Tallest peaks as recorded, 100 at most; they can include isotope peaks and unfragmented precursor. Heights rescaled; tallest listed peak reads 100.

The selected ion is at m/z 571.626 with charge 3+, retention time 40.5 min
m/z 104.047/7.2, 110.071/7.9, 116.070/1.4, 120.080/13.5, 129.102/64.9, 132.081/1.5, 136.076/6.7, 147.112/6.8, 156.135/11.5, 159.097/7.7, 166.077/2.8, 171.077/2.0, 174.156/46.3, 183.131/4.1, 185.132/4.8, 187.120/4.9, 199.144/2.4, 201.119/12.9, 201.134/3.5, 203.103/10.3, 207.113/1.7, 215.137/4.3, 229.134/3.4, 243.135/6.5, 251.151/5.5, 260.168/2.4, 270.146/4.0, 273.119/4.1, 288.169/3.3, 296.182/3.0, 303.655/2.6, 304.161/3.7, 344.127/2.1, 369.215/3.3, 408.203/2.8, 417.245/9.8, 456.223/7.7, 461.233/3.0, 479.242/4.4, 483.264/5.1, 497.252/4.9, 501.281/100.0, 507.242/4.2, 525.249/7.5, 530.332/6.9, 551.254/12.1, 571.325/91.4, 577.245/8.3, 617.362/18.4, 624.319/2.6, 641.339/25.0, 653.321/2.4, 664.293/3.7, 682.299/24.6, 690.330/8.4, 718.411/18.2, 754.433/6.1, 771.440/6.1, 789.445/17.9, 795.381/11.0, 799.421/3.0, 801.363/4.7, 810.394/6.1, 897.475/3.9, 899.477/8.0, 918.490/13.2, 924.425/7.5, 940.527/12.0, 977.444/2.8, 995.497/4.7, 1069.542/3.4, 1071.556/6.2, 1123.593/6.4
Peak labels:
y(2) +ER	304.161
y(3) +I	417.245
y(4) +L	530.332
y(5) +S	617.362
y(6) +T	718.411
y(7) +A	789.445
y(8) +E	918.490
b(2) +LH	251.151
b(5) +GNE	551.254
b(6) +M	682.299
b(7) +L	795.381
b(8) +E	924.425
y(7)-H2O	771.440
b(6)-H2O	664.293
b(9)-H2O	977.444
Imm-H	110.071
Suggested sequence: LHGNEMLEATSLIER, probability 0.99
Elemental formula: C72H121N21O25S
Theoretical neutral mass: 1711.8563 Da
Share of listed intensity explained: 22%
Cleavages seen: 10 of 14
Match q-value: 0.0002
Residues the ladder does not order: L1-H2, G3-E5, E14-R15

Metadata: Proteolysis: trypsin.